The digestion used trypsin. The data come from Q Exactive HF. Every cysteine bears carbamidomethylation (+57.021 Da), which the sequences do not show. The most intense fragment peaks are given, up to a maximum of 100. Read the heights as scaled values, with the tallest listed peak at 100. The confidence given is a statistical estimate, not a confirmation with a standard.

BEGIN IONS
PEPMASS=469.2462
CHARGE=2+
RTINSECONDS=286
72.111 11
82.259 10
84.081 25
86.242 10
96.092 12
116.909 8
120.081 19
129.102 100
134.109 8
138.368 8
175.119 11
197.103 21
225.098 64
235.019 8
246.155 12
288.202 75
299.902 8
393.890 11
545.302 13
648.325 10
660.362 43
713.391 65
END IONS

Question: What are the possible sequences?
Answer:
- SHPAGIEAR (very high, 99%)

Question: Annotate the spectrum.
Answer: y7 = 713.391 | b2 = 225.098 | a2 = 197.103 | y5 = 545.302 | y2 = 246.155 | y1 = 175.119

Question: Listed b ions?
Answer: b2.

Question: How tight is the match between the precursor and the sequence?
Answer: Referenced to the computed m/z of 469.2461, the error is +0.1 ppm.